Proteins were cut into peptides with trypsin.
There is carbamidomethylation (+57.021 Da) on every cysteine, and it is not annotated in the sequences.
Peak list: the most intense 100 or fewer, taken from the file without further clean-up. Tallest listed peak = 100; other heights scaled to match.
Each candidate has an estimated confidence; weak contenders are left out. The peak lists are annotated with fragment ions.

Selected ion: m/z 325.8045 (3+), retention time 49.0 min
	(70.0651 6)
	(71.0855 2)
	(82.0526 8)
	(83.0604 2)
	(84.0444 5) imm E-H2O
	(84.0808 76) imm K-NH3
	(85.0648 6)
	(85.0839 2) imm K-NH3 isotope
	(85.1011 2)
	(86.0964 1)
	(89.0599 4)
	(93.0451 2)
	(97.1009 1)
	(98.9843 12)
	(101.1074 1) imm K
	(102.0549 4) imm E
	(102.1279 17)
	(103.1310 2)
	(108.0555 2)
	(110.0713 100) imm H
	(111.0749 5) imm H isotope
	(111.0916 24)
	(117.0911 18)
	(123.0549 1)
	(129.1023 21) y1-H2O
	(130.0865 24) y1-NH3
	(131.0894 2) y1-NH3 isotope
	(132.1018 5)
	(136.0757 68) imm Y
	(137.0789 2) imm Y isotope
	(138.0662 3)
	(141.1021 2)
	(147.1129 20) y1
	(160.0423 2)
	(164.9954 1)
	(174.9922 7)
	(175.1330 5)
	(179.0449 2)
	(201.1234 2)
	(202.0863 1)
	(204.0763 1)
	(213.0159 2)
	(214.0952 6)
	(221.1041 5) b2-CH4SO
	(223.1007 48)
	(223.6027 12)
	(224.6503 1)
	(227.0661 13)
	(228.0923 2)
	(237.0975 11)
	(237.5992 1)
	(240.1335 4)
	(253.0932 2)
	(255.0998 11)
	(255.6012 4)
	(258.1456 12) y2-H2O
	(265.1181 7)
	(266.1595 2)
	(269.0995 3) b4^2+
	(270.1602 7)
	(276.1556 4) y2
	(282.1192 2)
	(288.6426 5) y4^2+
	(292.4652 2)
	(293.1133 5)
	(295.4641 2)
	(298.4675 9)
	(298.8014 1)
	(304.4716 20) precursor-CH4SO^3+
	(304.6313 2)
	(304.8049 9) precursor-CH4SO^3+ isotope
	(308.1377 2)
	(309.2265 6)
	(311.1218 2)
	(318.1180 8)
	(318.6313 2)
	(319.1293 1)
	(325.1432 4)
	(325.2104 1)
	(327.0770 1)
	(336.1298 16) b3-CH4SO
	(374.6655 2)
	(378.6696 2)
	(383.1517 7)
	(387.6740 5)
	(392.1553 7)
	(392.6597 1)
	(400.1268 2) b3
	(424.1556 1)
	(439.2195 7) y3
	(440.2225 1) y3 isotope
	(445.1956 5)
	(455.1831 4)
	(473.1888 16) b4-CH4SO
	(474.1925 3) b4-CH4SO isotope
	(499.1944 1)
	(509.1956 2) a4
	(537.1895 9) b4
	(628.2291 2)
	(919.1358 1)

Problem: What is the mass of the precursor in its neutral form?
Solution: 974.392 Da [(m/z − 1.00728) × 3].

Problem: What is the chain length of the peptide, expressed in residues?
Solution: Peptide length = 7 residues.

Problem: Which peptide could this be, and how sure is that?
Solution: {"HM[+15.9949]DHYEK": "90%"}

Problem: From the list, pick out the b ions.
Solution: b3 and b4.

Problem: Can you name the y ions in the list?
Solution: y1, y2, y3 and y4.

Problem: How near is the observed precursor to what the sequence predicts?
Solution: From the calculated m/z, 325.8045, an error of +0.1 ppm follows.